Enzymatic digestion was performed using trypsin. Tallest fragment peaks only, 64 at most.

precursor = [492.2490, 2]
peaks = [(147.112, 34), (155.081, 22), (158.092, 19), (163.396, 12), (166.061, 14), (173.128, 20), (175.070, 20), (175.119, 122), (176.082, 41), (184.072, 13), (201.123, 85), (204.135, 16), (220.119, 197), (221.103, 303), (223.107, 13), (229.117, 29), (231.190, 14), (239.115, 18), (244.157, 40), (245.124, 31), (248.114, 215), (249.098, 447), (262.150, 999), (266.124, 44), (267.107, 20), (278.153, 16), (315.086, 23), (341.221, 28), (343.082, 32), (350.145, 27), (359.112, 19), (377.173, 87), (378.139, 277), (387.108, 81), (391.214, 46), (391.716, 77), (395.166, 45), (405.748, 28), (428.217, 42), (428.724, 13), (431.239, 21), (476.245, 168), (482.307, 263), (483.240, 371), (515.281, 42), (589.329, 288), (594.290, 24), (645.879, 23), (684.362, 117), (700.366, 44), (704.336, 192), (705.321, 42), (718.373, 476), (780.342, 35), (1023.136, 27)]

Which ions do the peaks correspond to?
| m/z | ion |
|---|---|
| 175.119 | y1+ +R |
| 262.150 | y2+ +S |
| 377.173 | y3+ +D |
| 476.245 | y4+ +V |
| 589.329 | y5+ +L |
| 718.373 | y6+ +E |
| 428.217 | y7++ +H |
| 266.124 | b2+ +QH |
| 395.166 | b3+ +E |
| 158.092 | y1-NH3+ |
| 245.124 | y2-NH3+ |
| 700.366 | y6-H2O+ |
| 248.114 | b2-H2O+ |
| 249.098 | b2-NH3+ |
| 378.139 | b3-NH3+ |
| 704.336 | b6-H2O+ |
| 705.321 | b6-NH3+ |
| 483.240 | precursor-H2O++ |
| 239.115 | internal-HE-CO |
| 267.107 | internal-HE |

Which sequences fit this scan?
QHELVDSR
Confidence: 0.99